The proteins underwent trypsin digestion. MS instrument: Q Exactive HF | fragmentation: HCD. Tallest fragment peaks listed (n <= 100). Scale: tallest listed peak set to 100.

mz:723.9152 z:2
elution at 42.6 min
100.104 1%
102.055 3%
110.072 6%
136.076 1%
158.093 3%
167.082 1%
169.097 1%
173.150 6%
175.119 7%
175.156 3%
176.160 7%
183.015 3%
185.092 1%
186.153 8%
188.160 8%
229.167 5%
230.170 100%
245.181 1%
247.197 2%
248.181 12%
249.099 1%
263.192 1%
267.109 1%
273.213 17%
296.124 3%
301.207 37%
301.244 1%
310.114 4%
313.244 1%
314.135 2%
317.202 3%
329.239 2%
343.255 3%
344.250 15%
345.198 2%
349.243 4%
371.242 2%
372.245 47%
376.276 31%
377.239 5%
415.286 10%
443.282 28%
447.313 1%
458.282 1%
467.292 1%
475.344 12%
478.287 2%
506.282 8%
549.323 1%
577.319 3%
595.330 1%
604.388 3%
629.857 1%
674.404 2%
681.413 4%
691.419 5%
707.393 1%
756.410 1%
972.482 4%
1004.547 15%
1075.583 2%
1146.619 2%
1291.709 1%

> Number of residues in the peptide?
Number of residues: 10.

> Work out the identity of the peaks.
102.06: E immonium, 167.08: internal-PS-H2O, 169.10: internal-AP, 185.09: internal-PS, 230.17: whole tag, 273.21: a1, 296.12: internal-PSE-H2O, 301.21: b1, 314.14: internal-PSE, 344.25: a2, 372.25: b2, 376.28: y1, 415.29: a3, 443.28: b3, 475.34: y2, 604.39: y3, 691.42: y4, 756.41: b6, 972.48: b8, 1004.55: y7, 1075.58: y8, 1146.62: y9

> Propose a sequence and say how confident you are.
{"(+229.16)-AAAPSESEVK(+229.16)": "99%"}

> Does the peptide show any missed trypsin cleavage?
Zero.

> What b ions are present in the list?
b1, b2, b3, b6 and b8.

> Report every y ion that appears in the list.
y1, y2, y3, y4, y7, y8 and y9.